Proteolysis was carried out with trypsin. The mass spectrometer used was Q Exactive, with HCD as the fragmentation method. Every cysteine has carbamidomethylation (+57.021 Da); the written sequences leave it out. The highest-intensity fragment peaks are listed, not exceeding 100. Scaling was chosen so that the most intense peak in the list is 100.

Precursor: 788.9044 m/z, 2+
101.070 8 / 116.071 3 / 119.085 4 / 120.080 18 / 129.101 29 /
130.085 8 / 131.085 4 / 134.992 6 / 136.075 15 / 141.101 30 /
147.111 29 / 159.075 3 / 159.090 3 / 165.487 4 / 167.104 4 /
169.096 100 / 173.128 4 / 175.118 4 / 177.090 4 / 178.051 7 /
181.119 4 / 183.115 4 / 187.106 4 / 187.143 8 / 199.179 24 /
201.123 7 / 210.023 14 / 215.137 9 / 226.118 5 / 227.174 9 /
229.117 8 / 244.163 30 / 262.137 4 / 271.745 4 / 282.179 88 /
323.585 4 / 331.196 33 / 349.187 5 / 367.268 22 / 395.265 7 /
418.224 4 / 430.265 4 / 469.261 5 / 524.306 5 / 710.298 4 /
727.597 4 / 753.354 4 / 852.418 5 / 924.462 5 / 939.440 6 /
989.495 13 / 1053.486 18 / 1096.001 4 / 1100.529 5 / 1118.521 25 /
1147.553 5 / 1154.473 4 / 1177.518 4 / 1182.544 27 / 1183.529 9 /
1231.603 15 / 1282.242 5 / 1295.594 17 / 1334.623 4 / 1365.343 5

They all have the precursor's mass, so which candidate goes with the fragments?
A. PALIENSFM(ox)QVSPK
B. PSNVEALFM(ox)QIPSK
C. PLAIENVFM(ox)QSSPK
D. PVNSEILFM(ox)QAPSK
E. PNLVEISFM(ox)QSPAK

Select A (PALIENSFM(ox)QVSPK).

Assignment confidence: very strong
Ions assigned:
ion	m/z
b2	169.10
b3	282.18
y3	331.20
a2	141.10
y2	244.16
y1-H2O	129.10
y1	147.11
y10	1182.54
LI-CO internal	199.18
a4	367.27
immonium F	120.08
y9	1053.49
y9-CH4SO	989.50
LI internal	227.17
y1-NH3	130.09
immonium Q	101.07
b4	395.27
y8	939.44
b5	524.31
b10	1147.55
y7	852.42
VS internal	187.11
y4	430.27